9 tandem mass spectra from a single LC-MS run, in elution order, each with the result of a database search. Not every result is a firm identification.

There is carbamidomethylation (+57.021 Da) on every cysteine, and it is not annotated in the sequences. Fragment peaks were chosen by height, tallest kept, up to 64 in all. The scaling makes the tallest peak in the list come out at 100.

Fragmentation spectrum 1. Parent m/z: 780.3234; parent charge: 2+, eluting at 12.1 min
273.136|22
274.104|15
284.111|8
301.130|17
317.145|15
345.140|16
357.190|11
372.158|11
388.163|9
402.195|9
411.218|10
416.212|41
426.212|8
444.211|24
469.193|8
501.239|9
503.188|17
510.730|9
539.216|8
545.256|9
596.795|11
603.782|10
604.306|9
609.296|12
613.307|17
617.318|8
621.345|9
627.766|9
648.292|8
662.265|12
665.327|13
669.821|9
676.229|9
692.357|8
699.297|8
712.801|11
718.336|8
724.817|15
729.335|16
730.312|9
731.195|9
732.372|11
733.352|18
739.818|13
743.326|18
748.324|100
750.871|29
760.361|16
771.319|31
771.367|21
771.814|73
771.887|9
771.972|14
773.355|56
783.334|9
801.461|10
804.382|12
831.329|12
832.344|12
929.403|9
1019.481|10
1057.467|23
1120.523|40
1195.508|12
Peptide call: HYSDQAEM[Oxidation]YNTGK, probability 0.90
Formula: C65H94N18O25S | Explained intensity: 33%
What each peak is: a2 = 273.136 | b2 = 301.130 | b3 = 388.163 | y4-NH3 = 402.195 | b4 = 503.188 | y6-CH4SO = 665.327 | y6 = 729.335 | p-CH4SO^2 = 748.324 | p-H2O^2 = 771.319 | p-NH3^2 = 771.814 | b7 = 831.329 | y8 = 929.403 | y9 = 1057.467

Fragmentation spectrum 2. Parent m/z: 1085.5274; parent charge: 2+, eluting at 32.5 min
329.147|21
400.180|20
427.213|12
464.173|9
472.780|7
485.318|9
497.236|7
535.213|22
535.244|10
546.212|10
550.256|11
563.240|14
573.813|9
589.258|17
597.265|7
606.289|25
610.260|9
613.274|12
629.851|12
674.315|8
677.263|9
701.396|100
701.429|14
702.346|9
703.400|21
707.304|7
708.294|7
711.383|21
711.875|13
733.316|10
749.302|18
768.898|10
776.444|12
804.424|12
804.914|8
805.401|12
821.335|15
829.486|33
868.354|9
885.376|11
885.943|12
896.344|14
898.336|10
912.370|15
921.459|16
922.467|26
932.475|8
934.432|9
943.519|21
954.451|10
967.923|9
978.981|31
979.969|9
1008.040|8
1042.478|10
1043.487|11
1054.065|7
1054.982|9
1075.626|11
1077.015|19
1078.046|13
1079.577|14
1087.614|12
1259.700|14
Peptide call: VNDAYADYLAMNKPSQLTR, probability 0.99
Formula: C94H148N26O31S | Explained intensity: 43%
What each peak is: b3 = 329.147 | b4 = 400.180 | internal NDAY = 464.173 | b5-NH3 = 546.212 | b5 = 563.240 | y11^2 = 629.851 | y6 = 701.396 | y12^2 = 711.383 | b7 = 749.302 | y13^2 = 768.898 | y14^2 = 804.424 | y7 = 829.486 | y15^2 = 885.943 | b8 = 912.370 | y16^2 = 921.459 | y8 = 943.519 | y17^2 = 978.981 | p-NH3^2 = 1077.015

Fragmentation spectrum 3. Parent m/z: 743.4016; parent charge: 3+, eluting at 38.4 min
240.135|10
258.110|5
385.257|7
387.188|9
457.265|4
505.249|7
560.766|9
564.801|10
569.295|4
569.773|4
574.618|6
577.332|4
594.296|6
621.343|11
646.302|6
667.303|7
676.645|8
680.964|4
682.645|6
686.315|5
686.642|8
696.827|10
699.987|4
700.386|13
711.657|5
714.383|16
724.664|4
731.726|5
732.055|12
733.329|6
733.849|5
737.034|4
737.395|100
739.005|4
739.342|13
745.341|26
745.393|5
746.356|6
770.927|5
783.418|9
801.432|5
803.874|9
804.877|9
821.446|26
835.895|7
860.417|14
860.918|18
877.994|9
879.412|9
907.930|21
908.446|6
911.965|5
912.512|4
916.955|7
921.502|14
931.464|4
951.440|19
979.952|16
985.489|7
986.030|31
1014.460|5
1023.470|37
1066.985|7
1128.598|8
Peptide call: EKESLTLWITDDANKVPIR, probability 0.99
Formula: C99H162N26O32 | Explained intensity: 42%
What each peak is: b2-H2O = 240.135 | y3 = 385.257 | b3 = 387.188 | y10^2 = 564.801 | b5-H2O = 569.295 | y11^2 = 621.343 | y18^3 = 700.386 | y12^2 = 714.383 | p-H2O^3 = 737.395 | y13^2 = 770.927 | b7-H2O = 783.418 | b7 = 801.432 | y14^2 = 821.446 | y15^2 = 877.994 | y8 = 912.512 | y16^2 = 921.502 | y17^2 = 986.030 | y10 = 1128.598

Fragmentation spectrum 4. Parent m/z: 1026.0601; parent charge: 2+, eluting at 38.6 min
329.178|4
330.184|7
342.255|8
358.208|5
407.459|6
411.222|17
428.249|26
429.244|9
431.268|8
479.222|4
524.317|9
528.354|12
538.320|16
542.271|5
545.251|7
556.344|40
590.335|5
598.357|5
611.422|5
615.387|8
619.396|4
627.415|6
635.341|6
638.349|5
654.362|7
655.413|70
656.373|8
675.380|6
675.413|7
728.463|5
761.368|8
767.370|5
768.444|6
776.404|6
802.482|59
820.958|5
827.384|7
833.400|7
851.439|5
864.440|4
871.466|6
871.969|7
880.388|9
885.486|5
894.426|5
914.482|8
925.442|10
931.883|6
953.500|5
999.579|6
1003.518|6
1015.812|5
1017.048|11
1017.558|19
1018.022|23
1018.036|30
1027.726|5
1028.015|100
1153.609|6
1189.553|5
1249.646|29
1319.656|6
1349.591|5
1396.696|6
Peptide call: KVNTLVFPNLESANITYK, probability 0.90
Formula: C94H151N23O28 | Explained intensity: 42%
What each peak is: internal NTL = 329.178 | y3 = 411.222 | internal VNTL = 428.249 | y4 = 524.317 | b5 = 556.344 | a6 = 627.415 | y5 = 638.349 | b6 = 655.413 | b7 = 802.482 | b15^2 = 820.958 | b16^2 = 871.466 | b16^2 13C = 871.969 | y17-NH3^2 = 953.500 | p-H2O^2 = 1017.048 | p-NH3^2 = 1017.558 | y11 = 1249.646 | y12 = 1396.696

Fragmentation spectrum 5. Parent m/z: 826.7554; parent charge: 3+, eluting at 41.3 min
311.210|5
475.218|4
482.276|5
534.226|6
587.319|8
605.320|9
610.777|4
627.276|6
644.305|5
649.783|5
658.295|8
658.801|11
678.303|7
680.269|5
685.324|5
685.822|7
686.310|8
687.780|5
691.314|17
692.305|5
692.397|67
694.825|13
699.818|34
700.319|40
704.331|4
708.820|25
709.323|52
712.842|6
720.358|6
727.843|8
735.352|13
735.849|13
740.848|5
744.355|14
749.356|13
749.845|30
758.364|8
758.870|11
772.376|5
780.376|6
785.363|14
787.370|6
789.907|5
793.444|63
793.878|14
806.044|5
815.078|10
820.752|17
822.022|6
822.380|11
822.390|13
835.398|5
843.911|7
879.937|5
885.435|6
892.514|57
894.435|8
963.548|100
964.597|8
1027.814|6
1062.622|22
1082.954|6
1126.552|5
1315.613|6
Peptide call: EKSFLDYGFNNTVAVTPSLTFK, probability 0.90
Formula: C115H172N26O35 | Explained intensity: 64%
What each peak is: b4-NH3 = 475.218 | y9^2 = 482.276 | b5-H2O = 587.319 | b5 = 605.320 | b11-NH3^2 = 649.783 | b11^2 = 658.295 | b11^2 13C = 658.801 | y6 = 692.397 | b12-H2O^2 = 699.818 | b12-NH3^2 = 700.319 | b12^2 = 708.820 | b6 = 720.358 | b13-H2O^2 = 749.356 | b13-NH3^2 = 749.845 | b13^2 = 758.364 | b13^2 13C = 758.870 | b14-NH3^2 = 785.363 | y15-NH3^2 = 789.907 | y7 = 793.444 | b14^2 = 793.878 | p-H2O^3 = 820.752 | b16-NH3^2 = 885.435 | y8 = 892.514 | y9 = 963.548 | y10 = 1062.622 | b11 = 1315.613

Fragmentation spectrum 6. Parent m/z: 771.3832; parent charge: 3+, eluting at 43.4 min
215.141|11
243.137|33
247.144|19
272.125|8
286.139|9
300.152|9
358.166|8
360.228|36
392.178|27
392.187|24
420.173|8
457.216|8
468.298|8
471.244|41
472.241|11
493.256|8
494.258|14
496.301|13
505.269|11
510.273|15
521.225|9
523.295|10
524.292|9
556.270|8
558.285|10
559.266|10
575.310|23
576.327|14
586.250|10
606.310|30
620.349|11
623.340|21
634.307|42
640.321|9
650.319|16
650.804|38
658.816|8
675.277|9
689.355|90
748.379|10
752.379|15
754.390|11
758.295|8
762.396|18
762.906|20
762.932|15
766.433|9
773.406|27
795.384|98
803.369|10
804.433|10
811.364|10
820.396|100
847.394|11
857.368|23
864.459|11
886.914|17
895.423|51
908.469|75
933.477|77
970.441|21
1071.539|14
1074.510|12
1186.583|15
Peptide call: VFLYPMLDEDGVLMNSNNLK, probability 0.90
Formula: C103H162N24O32S2 | Explained intensity: 36%
What each peak is: b2 = 247.144 | internal DGV = 272.125 | b3 = 360.228 | b4 = 523.295 | y5-NH3 = 558.285 | y5 = 575.310 | internal PMLDE = 586.250 | b5 = 620.349 | y12-NH3^2 = 658.816 | y6 = 689.355 | y7-NH3 = 803.369 | y7 = 820.396 | b7 = 864.459 | y16-NH3^2 = 886.914 | y16^2 = 895.423 | y8 = 933.477 | y11-H2O = 1186.583

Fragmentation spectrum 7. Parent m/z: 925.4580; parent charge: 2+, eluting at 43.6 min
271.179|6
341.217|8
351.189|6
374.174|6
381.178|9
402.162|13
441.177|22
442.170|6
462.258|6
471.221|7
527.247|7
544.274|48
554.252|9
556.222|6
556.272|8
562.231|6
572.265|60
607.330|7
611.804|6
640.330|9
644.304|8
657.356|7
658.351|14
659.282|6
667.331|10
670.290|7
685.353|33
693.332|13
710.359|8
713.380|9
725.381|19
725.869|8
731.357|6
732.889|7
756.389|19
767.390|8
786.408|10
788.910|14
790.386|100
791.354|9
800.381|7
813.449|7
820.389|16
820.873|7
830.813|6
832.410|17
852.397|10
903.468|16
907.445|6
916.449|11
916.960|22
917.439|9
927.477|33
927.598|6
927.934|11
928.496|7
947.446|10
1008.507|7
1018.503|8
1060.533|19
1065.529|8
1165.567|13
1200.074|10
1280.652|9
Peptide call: TGDGAGILFDIPHDFFK, probability 0.99
Formula: C87H124N20O25 | Explained intensity: 55%
What each peak is: b5 = 402.162 | b6-H2O = 441.177 | a7 = 544.274 | b7-H2O = 554.252 | y4 = 556.272 | b7 = 572.265 | a8 = 657.356 | b8-H2O = 667.331 | b8 = 685.353 | y5 = 693.332 | y14^2 = 788.910 | y6 = 790.386 | b9 = 832.410 | b16^2 = 852.397 | y7 = 903.468 | p-H2O^2 = 916.449 | p-NH3^2 = 916.960 | b10 = 947.446 | y8 = 1018.503 | b11 = 1060.533 | y9 = 1165.567

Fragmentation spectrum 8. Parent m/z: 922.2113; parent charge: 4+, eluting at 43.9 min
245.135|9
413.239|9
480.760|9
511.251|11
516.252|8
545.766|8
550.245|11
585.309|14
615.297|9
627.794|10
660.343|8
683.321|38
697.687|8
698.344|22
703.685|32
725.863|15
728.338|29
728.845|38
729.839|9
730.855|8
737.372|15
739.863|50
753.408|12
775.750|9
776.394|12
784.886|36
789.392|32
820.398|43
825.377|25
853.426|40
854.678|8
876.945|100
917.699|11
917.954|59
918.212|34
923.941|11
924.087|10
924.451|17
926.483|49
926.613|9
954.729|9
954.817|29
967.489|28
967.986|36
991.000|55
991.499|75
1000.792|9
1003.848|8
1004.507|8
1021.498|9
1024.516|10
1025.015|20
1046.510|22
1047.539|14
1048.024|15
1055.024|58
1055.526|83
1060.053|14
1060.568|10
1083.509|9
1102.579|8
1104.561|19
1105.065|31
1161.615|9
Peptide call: YKEEQFPVTDQLVQEVIALPMHTELDDEQIK, probability 0.90
Formula: C164H257N39O55S | Explained intensity: 71%
What each peak is: internal EVIA = 413.239 | b8^2 = 511.251 | y9^2 = 545.766 | b4 = 550.245 | y5-NH3 = 615.297 | b11^2 = 683.321 | y18^3 = 703.685 | y12^2 = 728.338 | y12^2 13C = 728.845 | b12-H2O^2 = 730.855 | b12^2 = 739.863 | y13^2 = 784.886 | b13^2 = 789.392 | y14^2 = 820.398 | b6 = 825.377 | b14^2 = 853.426 | y15^2 = 876.945 | p-H2O^4 = 917.699 | b15^2 = 917.954 | y16^2 = 926.483 | b16^2 = 967.489 | b16^2 13C = 967.986 | y17^2 = 991.000 | y17^2 13C = 991.499 | b8 = 1021.498 | y18-NH3^2 = 1046.510 | y18^2 = 1055.024 | y18^2 13C = 1055.526 | y19^2 = 1104.561 | y19^2 13C = 1105.065

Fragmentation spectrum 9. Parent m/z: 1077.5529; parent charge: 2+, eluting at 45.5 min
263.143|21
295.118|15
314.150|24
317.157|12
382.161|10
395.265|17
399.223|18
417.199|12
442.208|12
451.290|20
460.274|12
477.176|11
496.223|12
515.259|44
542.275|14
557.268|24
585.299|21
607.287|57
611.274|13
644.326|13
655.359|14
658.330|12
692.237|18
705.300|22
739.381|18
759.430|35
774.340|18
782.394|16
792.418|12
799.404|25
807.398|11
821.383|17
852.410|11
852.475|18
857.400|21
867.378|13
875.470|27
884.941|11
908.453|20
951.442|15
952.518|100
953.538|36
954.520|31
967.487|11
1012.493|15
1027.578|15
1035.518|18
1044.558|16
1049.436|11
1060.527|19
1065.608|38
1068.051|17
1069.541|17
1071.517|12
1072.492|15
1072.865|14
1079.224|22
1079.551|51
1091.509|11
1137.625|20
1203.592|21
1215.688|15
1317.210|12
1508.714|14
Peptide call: MLNTFTFYAIPILNPDGAR, probability 0.60
What each peak is: internal AIPI = 395.265 | b4-H2O = 442.208 | y5 = 515.259 | b5 = 607.287 | y9 = 952.518 | y10 = 1065.608 | b9-H2O = 1071.517 | b9-NH3 = 1072.492

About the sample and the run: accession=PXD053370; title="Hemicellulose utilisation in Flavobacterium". The sample material stems from Flavobacterium sp. F52. Sample details: strain: DSM2064 (UW101); material: whole cells; medium: minimal A medium with xyloglucan. The protease here was trypsin. The measurements were made on Orbitrap Fusion.